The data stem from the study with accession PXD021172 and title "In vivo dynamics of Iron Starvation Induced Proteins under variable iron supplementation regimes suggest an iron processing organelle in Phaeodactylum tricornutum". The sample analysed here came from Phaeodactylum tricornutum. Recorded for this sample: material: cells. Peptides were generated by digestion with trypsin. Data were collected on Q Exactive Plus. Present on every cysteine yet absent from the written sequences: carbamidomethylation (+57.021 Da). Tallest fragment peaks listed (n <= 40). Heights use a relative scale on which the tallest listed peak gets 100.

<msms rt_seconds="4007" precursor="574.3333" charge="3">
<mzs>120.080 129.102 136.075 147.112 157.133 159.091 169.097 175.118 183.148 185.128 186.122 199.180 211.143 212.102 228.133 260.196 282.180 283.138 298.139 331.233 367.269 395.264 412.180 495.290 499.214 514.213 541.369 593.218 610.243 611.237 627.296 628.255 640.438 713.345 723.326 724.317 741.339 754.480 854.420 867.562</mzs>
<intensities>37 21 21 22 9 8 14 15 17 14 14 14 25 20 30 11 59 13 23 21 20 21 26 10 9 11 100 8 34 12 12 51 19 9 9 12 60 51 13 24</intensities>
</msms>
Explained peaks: y1-18 at 129.102; y1 at 147.112; int(LA-28) at 157.133; int(PA) at 169.097; int(PL-28) at 183.148; int(LA) at 185.128; int(PL) at 211.143; b2 at 212.102; int(IN) at 228.133; y2 at 260.196; int(PLA) at 282.180; b3 at 283.138; int(PAE) at 298.139; y3 at 331.233; int(PLAI) at 395.264; b4 at 412.180; b5 at 499.214; int(PAESE) at 514.213; y5 at 541.369; b6-18 at 610.243; int(PAESEI) at 627.296; b6 at 628.255; y6 at 640.438; a7 at 713.345; b7-18 at 723.326; b7-17 at 724.317; b7 at 741.339; y7 at 754.480; b8 at 854.420; y8 at 867.562
Peptide call: NPAESEIIINVPLAIK
Confidence: 0.98
Other candidates: nothing close
Modifications: none | Elemental formula: C78H133N19O24 | Monoisotopic mass: 1719.9771 Da | Residues whose order the peaks leave open: N1-P2, P12-L13